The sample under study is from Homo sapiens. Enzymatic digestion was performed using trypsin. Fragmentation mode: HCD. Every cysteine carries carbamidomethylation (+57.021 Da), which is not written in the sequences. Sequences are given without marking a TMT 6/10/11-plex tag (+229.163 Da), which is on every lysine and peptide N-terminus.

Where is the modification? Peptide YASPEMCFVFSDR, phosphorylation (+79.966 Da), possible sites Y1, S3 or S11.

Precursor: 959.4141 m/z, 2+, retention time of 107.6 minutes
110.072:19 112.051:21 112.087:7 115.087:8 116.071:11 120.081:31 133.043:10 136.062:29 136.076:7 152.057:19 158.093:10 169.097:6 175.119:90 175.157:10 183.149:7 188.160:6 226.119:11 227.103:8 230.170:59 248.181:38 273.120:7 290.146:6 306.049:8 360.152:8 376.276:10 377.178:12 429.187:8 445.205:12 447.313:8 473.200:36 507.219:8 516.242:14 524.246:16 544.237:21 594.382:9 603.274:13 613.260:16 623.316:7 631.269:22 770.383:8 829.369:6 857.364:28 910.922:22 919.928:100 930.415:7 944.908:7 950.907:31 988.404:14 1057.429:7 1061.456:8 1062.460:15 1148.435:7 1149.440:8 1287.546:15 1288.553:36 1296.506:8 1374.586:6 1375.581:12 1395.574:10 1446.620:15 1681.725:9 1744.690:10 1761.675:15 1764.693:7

Y1 accounts for b1 at 473.200, b2 at 544.237 and y11 at 1374.586, which S3 cannot do. The ion evidence from b1 at 473.200, b3 at 631.269 and b5 at 857.364 matches a modified Y1 and not a modification on S11. The modification lies on Y1, hence Y[Phospho]ASPEMCFVFSDR.

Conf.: 0.99
Explained peaks: 112.087 [R-NH3 immonium]; 120.081 [F immonium]; 133.043 [C(cam) immonium]; 136.076 [Y immonium]; 158.093 [y1-NH3]; 175.119 [y1]; 227.103 [internal PE]; 230.170 [whole tag]; 273.120 [y2-NH3]; 290.146 [y2]; 360.152 [y3-NH3]; 377.178 [y3]; 445.205 [a1]; 473.200 [b1]; 507.219 [y4-NH3]; 516.242 [a2]; 524.246 [y4]; 544.237 [b2]; 603.274 [a3]; 613.260 [b3-H2O]; 623.316 [y5]; 631.269 [b3]; 770.383 [y6]; 829.369 [a5]; 857.364 [b5]; 930.415 [y7]; 988.404 [b6]; 1061.456 [y8]; 1148.435 [b7]; 1149.440 [b7 isotope]; 1287.546 [y10]; 1374.586 [y11]